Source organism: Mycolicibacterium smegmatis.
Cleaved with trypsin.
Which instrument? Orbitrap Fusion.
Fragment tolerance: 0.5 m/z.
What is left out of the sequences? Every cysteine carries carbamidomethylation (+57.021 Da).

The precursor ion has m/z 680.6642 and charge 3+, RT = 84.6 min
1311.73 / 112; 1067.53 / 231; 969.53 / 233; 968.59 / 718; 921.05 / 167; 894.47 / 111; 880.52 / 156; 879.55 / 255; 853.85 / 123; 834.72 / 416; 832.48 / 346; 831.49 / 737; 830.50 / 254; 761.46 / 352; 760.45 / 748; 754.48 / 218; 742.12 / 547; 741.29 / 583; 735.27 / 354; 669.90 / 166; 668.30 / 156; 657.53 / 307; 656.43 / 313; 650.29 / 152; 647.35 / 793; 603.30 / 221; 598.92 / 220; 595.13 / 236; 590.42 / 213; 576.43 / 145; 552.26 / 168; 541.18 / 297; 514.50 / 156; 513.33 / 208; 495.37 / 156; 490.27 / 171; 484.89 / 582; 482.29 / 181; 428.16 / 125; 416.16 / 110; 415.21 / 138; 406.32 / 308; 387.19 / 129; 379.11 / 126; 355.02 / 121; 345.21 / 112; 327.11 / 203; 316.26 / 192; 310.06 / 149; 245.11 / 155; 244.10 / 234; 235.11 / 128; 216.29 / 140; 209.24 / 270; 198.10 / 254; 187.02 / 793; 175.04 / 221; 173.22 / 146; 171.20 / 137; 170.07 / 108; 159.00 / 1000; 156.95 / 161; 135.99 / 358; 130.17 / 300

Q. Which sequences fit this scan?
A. {"EGGEWGLDEVHALGALSGSR": "very strong, 99%"}

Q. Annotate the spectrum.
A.
y1 175.04
b2 187.02
b3 244.10
y4 406.32
y10++ 484.89
b5-H2O 541.18
y6 590.42
y12++ 598.92
y7 647.35
y13++ 656.43
y15++ 741.29
y8 760.45
y9 831.49
y9 13C 832.48
y16++ 834.72
y10 968.59
y10 13C 969.53
y11 1067.53
y13 1311.73

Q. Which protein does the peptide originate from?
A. Acyl-CoA dehydrogenase (MSMEG_1387, A0QS85), residues 41 to 60.